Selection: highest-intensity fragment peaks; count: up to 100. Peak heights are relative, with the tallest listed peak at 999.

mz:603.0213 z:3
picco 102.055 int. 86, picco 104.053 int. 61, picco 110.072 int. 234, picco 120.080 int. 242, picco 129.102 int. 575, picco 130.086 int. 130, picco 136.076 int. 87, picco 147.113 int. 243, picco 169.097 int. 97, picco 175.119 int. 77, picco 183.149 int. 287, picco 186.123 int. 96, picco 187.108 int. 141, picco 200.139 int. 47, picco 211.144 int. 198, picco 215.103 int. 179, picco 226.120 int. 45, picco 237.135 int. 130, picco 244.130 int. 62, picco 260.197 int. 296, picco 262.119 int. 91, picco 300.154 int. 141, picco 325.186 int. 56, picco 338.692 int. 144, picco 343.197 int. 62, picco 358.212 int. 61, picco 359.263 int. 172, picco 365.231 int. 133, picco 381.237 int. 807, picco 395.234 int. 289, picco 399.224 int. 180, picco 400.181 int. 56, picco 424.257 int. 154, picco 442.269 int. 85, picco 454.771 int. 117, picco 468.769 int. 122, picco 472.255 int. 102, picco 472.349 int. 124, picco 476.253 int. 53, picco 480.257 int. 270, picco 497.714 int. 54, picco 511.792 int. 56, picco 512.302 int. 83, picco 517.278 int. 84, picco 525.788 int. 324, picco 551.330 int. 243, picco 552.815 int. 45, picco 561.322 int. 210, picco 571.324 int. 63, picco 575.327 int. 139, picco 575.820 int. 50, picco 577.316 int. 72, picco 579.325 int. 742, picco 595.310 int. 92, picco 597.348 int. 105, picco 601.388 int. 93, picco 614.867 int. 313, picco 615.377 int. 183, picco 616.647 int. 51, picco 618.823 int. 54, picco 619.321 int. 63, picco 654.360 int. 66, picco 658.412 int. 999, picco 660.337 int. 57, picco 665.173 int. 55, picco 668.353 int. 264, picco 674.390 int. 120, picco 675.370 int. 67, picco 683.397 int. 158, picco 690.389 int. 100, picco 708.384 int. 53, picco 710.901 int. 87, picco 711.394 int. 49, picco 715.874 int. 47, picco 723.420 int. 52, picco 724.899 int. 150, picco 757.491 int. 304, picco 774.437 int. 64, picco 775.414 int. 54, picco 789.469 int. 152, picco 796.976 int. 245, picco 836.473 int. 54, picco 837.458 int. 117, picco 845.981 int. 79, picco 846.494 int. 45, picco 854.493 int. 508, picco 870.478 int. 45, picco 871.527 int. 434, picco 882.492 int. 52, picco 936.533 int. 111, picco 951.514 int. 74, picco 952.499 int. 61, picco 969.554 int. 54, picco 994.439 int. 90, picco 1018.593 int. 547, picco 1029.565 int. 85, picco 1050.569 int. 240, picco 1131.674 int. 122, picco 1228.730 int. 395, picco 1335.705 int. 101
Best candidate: VDKVHPLFNVGEIVLK
P(correct): 99%
PTMs: none | Precursor error: +0.9 ppm | Explained intensity: 77% | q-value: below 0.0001
Peaks accounted for:
658.412 → y6
579.325 → b5
129.102 → y1-H2O
1018.593 → y9
854.493 → y15²⁺
871.527 → y8
1228.730 → y11
525.788 → b9²⁺
614.867 → y11²⁺
757.491 → y7
260.197 → y2
395.234 → b7²⁺
183.149 → PL-CO internal
480.257 → DKVH internal
668.353 → b12²⁺
796.976 → y14²⁺
147.113 → y1
551.330 → a5
120.080 → Imm-F
1050.569 → b9
110.072 → Imm-H
561.322 → b5-H2O
211.144 → PL internal
399.224 → VGEI internal
215.103 → b2
359.263 → y3
683.397 → y12²⁺
424.257 → b4-H2O
789.469 → b7
724.899 → b13²⁺
338.692 → b6²⁺
300.154 → GEI internal
187.108 → a2
575.327 → b10²⁺
365.231 → KVH internal
237.135 → VH internal
130.086 → y1-NH3
472.349 → y4
468.769 → b8²⁺
1131.674 → y10
674.390 → y12-H2O²⁺
936.533 → b8
597.348 → parent-NH3³⁺
472.255 → PLFN internal
1335.705 → b12
601.388 → y5
262.119 → FN internal
102.055 → Imm-E
442.269 → b4
517.278 → b9-NH3²⁺
845.981 → y15-NH3²⁺
774.437 → b14²⁺
571.324 → PLFNV internal
343.197 → b3
244.130 → DK internal
358.212 → PLF internal
325.186 → b3-H2O
400.181 → NVGE internal

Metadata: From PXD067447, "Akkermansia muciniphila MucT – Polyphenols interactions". The sample was taken from Akkermansia muciniphila ATCC BAA-835. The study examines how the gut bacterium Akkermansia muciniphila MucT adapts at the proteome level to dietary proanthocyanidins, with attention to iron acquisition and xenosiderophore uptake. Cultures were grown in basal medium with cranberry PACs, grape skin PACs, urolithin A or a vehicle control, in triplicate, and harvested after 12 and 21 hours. The peptides come from proteins digested with trypsin. Instrument used: Orbitrap Exploris 480. Fragmentation used: HCD.